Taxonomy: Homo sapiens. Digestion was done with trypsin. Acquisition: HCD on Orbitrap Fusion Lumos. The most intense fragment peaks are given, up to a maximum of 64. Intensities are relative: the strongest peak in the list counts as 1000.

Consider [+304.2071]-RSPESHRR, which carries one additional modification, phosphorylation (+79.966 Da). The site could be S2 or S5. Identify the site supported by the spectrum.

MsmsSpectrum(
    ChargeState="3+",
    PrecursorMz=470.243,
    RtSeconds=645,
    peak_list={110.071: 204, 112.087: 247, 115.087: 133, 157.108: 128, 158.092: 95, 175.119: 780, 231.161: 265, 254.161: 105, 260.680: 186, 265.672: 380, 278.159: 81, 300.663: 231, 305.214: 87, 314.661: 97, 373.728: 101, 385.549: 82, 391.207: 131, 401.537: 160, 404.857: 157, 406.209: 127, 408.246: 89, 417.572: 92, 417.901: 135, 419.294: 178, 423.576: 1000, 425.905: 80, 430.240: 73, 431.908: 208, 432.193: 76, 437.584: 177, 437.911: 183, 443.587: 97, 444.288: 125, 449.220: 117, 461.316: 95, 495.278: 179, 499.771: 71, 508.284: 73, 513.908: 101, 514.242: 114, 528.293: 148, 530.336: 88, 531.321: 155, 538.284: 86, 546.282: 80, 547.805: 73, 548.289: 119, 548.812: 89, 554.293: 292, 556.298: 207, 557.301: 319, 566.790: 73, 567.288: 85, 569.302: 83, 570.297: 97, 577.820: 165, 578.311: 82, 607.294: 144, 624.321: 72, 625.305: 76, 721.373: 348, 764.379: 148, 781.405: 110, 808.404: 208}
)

With the modification at S2, the peptide reads [+304.2071]-RS[+79.9663]PESHRR. The evidence from b(2)++ at 314.661, y(6)++ at 391.207 and y(6) at 781.405 fits S2 and not S5.

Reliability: 95%
Matched peaks: 175.119 [y(1)] | 265.672 [b(2)-H3PO4++] | 231.161 [b(1)++] | 112.087 [R-NH3 immonium] | 110.071 [H immonium] | 437.584 [parent-H3PO4+++] | 764.379 [y(6)-NH3] | 607.294 [internal PESHR] | 391.207 [y(6)++] | 157.108 [y(1)-H2O] | 781.405 [y(6)] | 314.661 [b(2)++] | 158.092 [y(1)-NH3] | 461.316 [b(1)] | 530.336 [b(2)-H3PO4] | 305.214 [intact tag] | 538.284 [y(4)-NH3] | 278.159 [y(4)++]